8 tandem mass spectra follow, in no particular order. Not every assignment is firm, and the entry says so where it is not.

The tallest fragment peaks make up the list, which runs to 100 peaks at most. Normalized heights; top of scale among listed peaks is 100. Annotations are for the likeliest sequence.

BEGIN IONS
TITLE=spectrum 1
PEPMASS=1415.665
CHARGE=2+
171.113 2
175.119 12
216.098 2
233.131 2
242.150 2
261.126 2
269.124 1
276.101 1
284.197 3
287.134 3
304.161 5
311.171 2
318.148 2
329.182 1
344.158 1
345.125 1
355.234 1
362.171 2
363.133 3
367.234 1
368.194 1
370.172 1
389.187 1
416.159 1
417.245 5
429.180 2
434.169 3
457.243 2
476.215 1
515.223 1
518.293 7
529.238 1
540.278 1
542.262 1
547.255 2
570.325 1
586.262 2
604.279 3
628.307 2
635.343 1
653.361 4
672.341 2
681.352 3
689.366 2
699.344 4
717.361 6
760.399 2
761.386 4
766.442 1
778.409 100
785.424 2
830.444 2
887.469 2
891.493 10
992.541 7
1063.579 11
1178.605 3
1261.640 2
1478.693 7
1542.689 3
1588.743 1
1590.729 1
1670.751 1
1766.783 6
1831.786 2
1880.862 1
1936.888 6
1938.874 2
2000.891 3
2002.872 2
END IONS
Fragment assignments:
m/z 171.113: b2
m/z 175.119: y1
m/z 216.098: int SQ
m/z 233.131: int M[+15.9949]I-CO
m/z 242.150: int GIA
m/z 261.126: int M[+15.9949]I
m/z 276.101: int QM[+15.9949]
m/z 284.197: b3
m/z 287.134: y2-NH3
m/z 304.161: y2
m/z 318.148: int M[+15.9949]IG
m/z 329.182: int GIAS
m/z 344.158: int PYT-H2O
m/z 345.125: int SQM[+15.9949]-H2O
m/z 355.234: b4
m/z 362.171: int PYT
m/z 363.133: int SQM[+15.9949]
m/z 389.187: int QM[+15.9949]I
m/z 417.245: y3
m/z 434.169: int ASQM[+15.9949]
m/z 476.215: int SQM[+15.9949]I
m/z 518.293: y4
m/z 570.325: b6
m/z 653.361: b7-CH4SO
m/z 681.352: y5
m/z 689.366: a7
m/z 699.344: b7-H2O
m/z 717.361: b7
m/z 760.399: y6-H2O
m/z 761.386: y6-NH3
m/z 766.442: b8-CH4SO
m/z 778.409: y6
m/z 830.444: b8
m/z 887.469: b9
m/z 891.493: y7
m/z 992.541: y8
m/z 1063.579: y9
m/z 1178.605: y10
m/z 1261.640: y11-CH4SO
m/z 1478.693: y13-CH4SO
m/z 1542.689: y13
m/z 1670.751: y14
m/z 1766.783: y15-CH4SO
m/z 1936.888: y17-CH4SO
m/z 2000.891: y17
Plausible peptides:
1) IGIASQM[+15.9949]IGLC[+57.0215]QGC[+57.0215]M[+15.9949]DATIPYTLER (0.99)
Modified residues: oxidation on M7, carbamidomethylation on C11, carbamidomethylation on C14 and oxidation on M15 | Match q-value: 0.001 | Precursor neutral mass: 2829.315 Da | Order not fixed by the main ion series: I1-G2, S5-Q6, L10-C11, G13-M15

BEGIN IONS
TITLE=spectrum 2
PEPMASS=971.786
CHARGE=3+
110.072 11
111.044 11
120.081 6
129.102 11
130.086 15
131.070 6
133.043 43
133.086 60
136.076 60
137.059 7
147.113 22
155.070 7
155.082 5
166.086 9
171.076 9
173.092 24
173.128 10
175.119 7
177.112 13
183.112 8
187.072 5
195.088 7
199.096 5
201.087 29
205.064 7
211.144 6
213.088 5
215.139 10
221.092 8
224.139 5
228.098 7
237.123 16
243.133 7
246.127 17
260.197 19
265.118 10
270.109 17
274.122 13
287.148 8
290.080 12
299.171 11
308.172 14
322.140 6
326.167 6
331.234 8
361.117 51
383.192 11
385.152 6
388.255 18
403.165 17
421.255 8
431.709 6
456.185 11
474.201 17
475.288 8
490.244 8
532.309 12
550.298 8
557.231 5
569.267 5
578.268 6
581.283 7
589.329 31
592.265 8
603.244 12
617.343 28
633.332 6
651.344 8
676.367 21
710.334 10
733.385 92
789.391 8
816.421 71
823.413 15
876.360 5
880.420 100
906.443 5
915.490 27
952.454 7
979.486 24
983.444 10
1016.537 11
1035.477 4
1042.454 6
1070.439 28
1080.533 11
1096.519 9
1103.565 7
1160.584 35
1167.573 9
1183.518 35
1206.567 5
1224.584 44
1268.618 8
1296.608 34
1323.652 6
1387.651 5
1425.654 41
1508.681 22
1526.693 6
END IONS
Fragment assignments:
m/z 110.072: imm(H)
m/z 129.102: y1-H2O
m/z 130.086: y1-NH3
m/z 133.043: imm(C(cam))
m/z 136.076: imm(Y)
m/z 147.113: y1
m/z 173.092: a2
m/z 195.088: int GH
m/z 201.087: b2
m/z 205.064: int M[+15.9949]G
m/z 215.139: int LE-CO
m/z 221.092: int YG
m/z 237.123: int TY-CO
m/z 243.133: int LE
m/z 246.127: int C[+57.0215]L-CO
m/z 260.197: y2
m/z 265.118: int TY
m/z 274.122: int C[+57.0215]L
m/z 290.080: int EC[+57.0215]
m/z 308.172: int IGH
m/z 322.140: int TYG
m/z 331.234: y3
m/z 361.117: b3
m/z 385.152: int EC[+57.0215]L-H2O
m/z 388.255: y4
m/z 403.165: int EC[+57.0215]L
m/z 421.255: int IGHL
m/z 431.709: y10-H2O++
m/z 474.201: b4
m/z 475.288: y5
m/z 490.244: y11++
m/z 532.309: y6
m/z 589.329: y7
m/z 592.265: b10++
m/z 603.244: b5
m/z 676.367: y8
m/z 733.385: y9
m/z 816.421: y10-CH4SO
m/z 876.360: b7
m/z 880.420: y10
m/z 915.490: y11-CH4SO
m/z 979.486: y11
m/z 1016.537: y12-CH4SO
m/z 1070.439: b9
m/z 1080.533: y12
m/z 1103.565: y13-CH4SO
m/z 1160.584: y14-CH4SO
m/z 1167.573: y13
m/z 1183.518: b10
m/z 1206.567: y14-H2O
m/z 1224.584: y14
m/z 1268.618: y25-NH3++
m/z 1296.608: b11
m/z 1323.652: y15-CH4SO
m/z 1387.651: y15
m/z 1425.654: b12
m/z 1508.681: b13-H2O
m/z 1526.693: b13
Plausible peptides:
1) AEC[+57.0215]LEC[+57.0215]IGHLLETYGSTVM[+15.9949]GSGGSGALK (0.99)
Modified residues: carbamidomethylation on C3, carbamidomethylation on C6 and oxidation on M19 | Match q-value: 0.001 | Precursor neutral mass: 2912.336 Da | Order not fixed by the main ion series: A1-E2, C6-I7, G8-H9

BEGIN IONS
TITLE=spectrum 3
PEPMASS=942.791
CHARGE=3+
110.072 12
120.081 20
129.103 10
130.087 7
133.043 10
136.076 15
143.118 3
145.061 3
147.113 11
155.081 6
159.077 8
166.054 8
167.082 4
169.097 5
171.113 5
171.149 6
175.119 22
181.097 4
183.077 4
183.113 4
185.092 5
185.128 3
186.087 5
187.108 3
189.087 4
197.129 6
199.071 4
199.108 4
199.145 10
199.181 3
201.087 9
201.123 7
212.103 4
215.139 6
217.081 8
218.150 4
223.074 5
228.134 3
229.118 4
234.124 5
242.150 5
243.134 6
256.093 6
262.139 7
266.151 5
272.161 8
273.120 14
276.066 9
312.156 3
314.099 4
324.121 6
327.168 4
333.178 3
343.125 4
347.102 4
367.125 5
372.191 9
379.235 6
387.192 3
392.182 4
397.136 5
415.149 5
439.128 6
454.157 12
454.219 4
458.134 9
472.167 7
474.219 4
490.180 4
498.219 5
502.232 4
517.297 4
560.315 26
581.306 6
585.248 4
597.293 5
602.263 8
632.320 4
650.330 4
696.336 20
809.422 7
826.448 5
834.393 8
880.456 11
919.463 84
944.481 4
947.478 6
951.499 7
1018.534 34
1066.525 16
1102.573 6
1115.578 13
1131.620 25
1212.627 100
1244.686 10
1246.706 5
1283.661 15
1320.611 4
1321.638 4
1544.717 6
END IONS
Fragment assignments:
m/z 110.072: imm(H)
m/z 120.081: imm(F)
m/z 136.076: imm(Y)
m/z 145.061: b2
m/z 175.119: y1
m/z 256.093: b3-NH3
m/z 273.120: b3
m/z 372.191: b4
m/z 696.336: y5-NH3
m/z 809.422: y6-NH3
m/z 826.448: y6
m/z 1320.611: y10
m/z 1544.717: y12
Plausible peptides:
1) SGQVVVLQGGEDISHYDTDIEYVFR (0.65)
Precursor neutral mass: 2825.351 Da

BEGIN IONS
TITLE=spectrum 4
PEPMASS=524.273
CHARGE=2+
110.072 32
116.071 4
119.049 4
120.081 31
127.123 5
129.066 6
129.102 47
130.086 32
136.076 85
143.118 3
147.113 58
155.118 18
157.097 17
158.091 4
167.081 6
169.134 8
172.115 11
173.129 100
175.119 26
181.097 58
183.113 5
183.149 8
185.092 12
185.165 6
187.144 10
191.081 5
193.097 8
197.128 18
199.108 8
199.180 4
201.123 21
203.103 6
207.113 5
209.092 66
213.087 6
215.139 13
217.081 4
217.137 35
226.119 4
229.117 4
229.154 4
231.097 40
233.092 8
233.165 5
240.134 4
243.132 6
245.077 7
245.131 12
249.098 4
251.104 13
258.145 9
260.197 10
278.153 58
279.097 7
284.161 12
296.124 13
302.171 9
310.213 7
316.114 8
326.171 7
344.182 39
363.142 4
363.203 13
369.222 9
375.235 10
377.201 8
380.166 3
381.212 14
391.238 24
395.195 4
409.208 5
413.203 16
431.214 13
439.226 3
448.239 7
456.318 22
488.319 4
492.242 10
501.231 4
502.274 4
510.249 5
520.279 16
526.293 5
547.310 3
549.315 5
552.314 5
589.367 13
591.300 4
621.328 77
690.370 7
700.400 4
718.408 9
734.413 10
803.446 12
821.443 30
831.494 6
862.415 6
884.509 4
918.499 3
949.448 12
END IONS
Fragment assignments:
m/z 129.102: y1-H2O
m/z 130.086: y1-NH3
m/z 147.113: y1
m/z 199.108: a2
m/z 209.092: b2-H2O
m/z 278.153: y2
m/z 284.161: int SIT-H2O
m/z 296.124: b3-H2O
m/z 302.171: int SIT
m/z 326.171: int ITE-H2O
m/z 344.182: int ITE
m/z 391.238: y3
m/z 409.208: b4-H2O
m/z 431.214: int SITE
m/z 502.274: y4-H2O
m/z 520.279: y4
m/z 621.328: y5
m/z 734.413: y6
m/z 821.443: y7
m/z 918.499: y8
Plausible peptides:
1) EPSITEIMK (0.99)
Modified residues: none | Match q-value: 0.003 | Precursor neutral mass: 1046.531 Da | Order not fixed by the main ion series: none

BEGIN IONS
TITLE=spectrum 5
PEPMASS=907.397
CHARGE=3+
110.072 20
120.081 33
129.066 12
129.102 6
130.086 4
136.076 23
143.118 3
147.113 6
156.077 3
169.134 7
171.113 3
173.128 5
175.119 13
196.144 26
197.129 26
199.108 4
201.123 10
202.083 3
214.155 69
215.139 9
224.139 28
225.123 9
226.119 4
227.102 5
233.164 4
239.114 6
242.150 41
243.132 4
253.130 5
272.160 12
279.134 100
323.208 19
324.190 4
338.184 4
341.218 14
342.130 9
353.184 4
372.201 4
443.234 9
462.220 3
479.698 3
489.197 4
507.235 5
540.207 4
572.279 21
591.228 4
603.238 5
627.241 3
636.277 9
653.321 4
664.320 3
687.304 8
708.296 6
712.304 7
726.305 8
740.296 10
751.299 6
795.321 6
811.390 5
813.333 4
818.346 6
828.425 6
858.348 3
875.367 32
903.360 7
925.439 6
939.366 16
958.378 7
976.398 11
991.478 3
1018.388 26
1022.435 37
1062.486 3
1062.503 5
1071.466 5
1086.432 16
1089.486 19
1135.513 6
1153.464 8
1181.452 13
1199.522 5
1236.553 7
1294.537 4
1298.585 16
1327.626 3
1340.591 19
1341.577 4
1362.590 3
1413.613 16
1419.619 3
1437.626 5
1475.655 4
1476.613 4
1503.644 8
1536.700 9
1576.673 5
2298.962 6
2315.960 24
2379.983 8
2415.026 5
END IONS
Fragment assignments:
m/z 110.072: imm(H)
m/z 120.081: imm(F)
m/z 136.076: imm(Y)
m/z 175.119: y1
m/z 214.155: a2
m/z 224.139: b2-H2O
m/z 225.123: b2-NH3
m/z 242.150: b2
m/z 323.208: b3-H2O
m/z 324.190: b3-NH3
m/z 341.218: b3
m/z 342.130: int PED
m/z 372.201: y3-CH4SO
m/z 443.234: y4-CH4SO
m/z 489.197: int PEDF
m/z 507.235: y4
m/z 572.279: y5-CH4SO
m/z 603.238: int PEDFN
m/z 636.277: y5
m/z 664.320: b6-H2O
m/z 687.304: y6-CH4SO
m/z 740.296: int PEDFNH
m/z 751.299: y6
m/z 811.390: b7-H2O
m/z 818.346: y7-CH4SO
m/z 875.367: y8-CH4SO
m/z 925.439: b8-H2O
m/z 939.366: y8
m/z 1022.435: y9-CH4SO
m/z 1062.503: b9-H2O
m/z 1086.432: y9
m/z 1135.513: y10-CH4SO
m/z 1199.522: y10
m/z 1298.585: y11-CH4SO
m/z 1340.591: b11-H2O
m/z 1341.577: b11-NH3
m/z 1362.590: y11
m/z 1413.613: y12-CH4SO
m/z 1503.644: b12-H2O
m/z 1576.673: y13-CH4SO
m/z 2315.960: y19-CH4SO
m/z 2379.983: y19
m/z 2415.026: y20-CH4SO
Plausible peptides:
1) QIVPEDFNHYDYIFGMDEANM[+15.9949]R (0.90)
Modified residues: oxidation on M21 | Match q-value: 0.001 | Precursor neutral mass: 2719.169 Da | Order not fixed by the main ion series: Q1-I2, P4-D11, G15-M16, A19-M21

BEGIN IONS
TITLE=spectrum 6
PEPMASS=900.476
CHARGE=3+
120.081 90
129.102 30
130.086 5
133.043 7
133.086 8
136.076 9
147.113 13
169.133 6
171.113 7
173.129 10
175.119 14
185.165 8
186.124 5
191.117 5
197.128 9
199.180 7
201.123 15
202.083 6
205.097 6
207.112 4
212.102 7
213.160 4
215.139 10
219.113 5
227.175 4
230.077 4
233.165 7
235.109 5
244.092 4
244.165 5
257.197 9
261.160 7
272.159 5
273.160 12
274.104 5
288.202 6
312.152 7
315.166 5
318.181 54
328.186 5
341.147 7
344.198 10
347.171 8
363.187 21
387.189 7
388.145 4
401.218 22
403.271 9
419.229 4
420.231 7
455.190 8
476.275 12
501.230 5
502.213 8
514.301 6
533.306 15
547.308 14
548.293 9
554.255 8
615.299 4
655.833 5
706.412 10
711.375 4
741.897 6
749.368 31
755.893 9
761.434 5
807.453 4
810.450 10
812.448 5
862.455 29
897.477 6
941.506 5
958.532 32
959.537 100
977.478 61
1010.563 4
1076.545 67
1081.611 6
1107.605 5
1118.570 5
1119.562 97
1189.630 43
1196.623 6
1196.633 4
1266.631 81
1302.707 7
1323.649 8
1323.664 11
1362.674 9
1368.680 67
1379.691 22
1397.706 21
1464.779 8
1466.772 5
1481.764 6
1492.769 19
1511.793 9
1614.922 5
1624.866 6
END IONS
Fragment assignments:
m/z 129.102: b2++
m/z 130.086: y1-NH3
m/z 147.113: y1
m/z 257.197: b2
m/z 272.159: int SLA
m/z 274.104: int SDA
m/z 315.166: int NSL
m/z 328.186: int LVD
m/z 341.147: int PNE
m/z 363.187: y3
m/z 387.189: int SLAD
m/z 388.145: int ADNS
m/z 455.190: int PNEN
m/z 476.275: y4
m/z 547.308: y5
m/z 554.255: int PNENV
m/z 655.833: b12++
m/z 711.375: b6
m/z 749.368: y7
m/z 755.893: b14++
m/z 810.450: b7
m/z 812.448: b15++
m/z 862.455: y8
m/z 897.477: b8
m/z 977.478: y9
m/z 1010.563: b9
m/z 1076.545: y10
m/z 1081.611: b10
m/z 1189.630: y11
m/z 1196.623: b11
m/z 1302.707: y12
m/z 1379.691: b13-H2O
m/z 1397.706: b13
m/z 1492.769: b14-H2O
Plausible peptides:
1) KKPNENVSLADNSLLVDISDALSEK (0.99)
Modified residues: none | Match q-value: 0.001 | Protein's organism: Spodoptera frugiperda | Precursor neutral mass: 2698.406 Da | Order not fixed by the main ion series: P3-N6, S19-D20, S23-E24

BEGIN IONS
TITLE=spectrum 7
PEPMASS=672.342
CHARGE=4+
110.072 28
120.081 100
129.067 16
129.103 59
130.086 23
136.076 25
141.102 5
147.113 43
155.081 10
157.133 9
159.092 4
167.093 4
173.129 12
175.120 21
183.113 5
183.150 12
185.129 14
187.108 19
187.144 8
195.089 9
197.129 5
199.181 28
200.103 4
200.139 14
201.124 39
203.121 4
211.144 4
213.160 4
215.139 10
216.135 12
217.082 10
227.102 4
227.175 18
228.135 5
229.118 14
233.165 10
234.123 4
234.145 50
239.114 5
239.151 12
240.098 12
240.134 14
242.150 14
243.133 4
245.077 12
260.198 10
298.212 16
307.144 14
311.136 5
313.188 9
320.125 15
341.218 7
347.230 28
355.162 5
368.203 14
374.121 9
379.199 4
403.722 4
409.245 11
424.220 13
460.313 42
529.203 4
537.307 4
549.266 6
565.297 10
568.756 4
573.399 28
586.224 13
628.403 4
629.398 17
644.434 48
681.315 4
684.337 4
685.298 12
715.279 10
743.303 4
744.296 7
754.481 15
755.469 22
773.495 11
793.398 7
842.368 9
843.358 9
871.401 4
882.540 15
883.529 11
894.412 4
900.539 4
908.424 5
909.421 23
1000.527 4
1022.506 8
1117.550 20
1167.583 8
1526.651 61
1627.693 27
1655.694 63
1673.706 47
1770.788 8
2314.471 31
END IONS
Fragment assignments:
m/z 110.072: imm(H)
m/z 120.081: b2-H2O++
m/z 129.103: y1-H2O
m/z 130.086: y1-NH3
m/z 147.113: y1
m/z 157.133: int AI-CO
m/z 167.093: int GH-CO
m/z 173.129: int LS-CO
m/z 183.113: int LS-H2O
m/z 185.129: int AI
m/z 195.089: int GH
m/z 199.181: int IL-CO
m/z 200.103: int QA
m/z 201.124: int LS
m/z 215.139: int EL-CO
m/z 216.135: y2-H2O
m/z 217.082: int DE-CO
m/z 227.175: int IL
m/z 234.145: y2
m/z 239.151: b2-H2O
m/z 240.134: b2-NH3
m/z 242.150: int LQ
m/z 243.133: int EL
m/z 245.077: int DE
m/z 298.212: int AIL
m/z 313.188: int QAI
m/z 347.230: y3
m/z 355.162: b3-NH3
m/z 374.121: int DEE
m/z 460.313: y4
m/z 529.203: int HFED
m/z 568.756: b10-NH3++
m/z 573.399: y5
m/z 644.434: y6
m/z 743.303: b6-H2O
m/z 754.481: y7-H2O
m/z 755.469: y7-NH3
m/z 842.368: b7-H2O
m/z 843.358: b7-NH3
m/z 882.540: y8-H2O
m/z 883.529: y8-NH3
m/z 1526.651: b13-H2O
m/z 1655.694: b14-H2O
m/z 1673.706: b14
Plausible peptides:
1) QKDEEMVVGHFEDELQQAILLSK (0.90)
Modified residues: none | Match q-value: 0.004 | Protein's organism: Spodoptera frugiperda | Precursor neutral mass: 2685.339 Da | Order not fixed by the main ion series: Q1-E14, L15-Q17

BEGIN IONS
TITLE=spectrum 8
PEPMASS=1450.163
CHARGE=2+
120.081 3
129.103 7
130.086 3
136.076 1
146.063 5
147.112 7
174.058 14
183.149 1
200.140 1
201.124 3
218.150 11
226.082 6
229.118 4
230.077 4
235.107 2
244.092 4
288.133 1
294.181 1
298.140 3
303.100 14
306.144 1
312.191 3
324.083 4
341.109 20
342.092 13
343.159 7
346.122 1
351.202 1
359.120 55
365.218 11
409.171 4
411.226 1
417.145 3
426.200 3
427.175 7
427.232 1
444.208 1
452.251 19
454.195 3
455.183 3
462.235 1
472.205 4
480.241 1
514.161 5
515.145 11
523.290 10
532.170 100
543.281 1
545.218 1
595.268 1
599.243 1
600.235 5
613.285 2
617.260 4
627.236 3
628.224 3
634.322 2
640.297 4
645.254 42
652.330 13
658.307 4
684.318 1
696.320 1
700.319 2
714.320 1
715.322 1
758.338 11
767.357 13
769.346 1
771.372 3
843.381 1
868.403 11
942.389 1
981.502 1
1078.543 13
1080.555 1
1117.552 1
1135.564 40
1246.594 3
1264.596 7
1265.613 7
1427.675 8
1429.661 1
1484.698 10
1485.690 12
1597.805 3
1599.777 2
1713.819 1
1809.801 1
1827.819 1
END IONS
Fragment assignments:
m/z 120.081: imm(F)
m/z 129.103: y1-H2O
m/z 130.086: y1-NH3
m/z 136.076: imm(Y)
m/z 146.063: a1
m/z 147.112: y1
m/z 174.058: b1
m/z 200.140: y2-H2O
m/z 201.124: y2-NH3
m/z 218.150: y2
m/z 226.082: int EN-H2O
m/z 229.118: int DI
m/z 230.077: int ND
m/z 235.107: int SF
m/z 244.092: int EN
m/z 288.133: int ASF-H2O
m/z 294.181: int PLT-H2O
m/z 303.100: b2
m/z 306.144: int ASF
m/z 312.191: int PLT
m/z 341.109: int END-H2O
m/z 343.159: int NDI
m/z 346.122: int TDE
m/z 359.120: int END
m/z 365.218: y3
m/z 417.145: b3
m/z 452.251: y4
m/z 472.205: int ENDI
m/z 514.161: b4-H2O
m/z 515.145: b4-NH3
m/z 523.290: y5
m/z 532.170: b4
m/z 617.260: a5
m/z 628.224: b5-NH3
m/z 634.322: y6-H2O
m/z 645.254: b5
m/z 652.330: y6
m/z 758.338: b6
m/z 767.357: y7
m/z 868.403: y8
m/z 942.389: b8-H2O
m/z 1078.543: y10
m/z 1117.552: y11-H2O
m/z 1135.564: y11
m/z 1246.594: y12-H2O
m/z 1264.596: y12
m/z 1427.675: y13
m/z 1484.698: y14
m/z 1485.690: y14 isotope
m/z 1809.801: y17-NH3
Plausible peptides:
1) [+42.0106]-MENDILDSLNDLGYEGPLTDEASFAK (0.99)
Modified residues: acetylation on the N-terminus | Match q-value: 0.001 | Precursor neutral mass: 2898.311 Da | Order not fixed by the main ion series: D7-L12, P17-L18

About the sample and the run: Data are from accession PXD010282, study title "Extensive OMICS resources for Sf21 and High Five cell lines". Species listed for the study: Spodoptera frugiperda and Trichoplusia ni. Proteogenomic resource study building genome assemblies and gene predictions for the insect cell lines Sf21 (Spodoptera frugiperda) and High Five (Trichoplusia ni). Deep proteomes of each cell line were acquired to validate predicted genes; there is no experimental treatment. Cleaved with trypsin. Processing: isotope clusters collapsed and converted to charge 1; other peaks left as measured.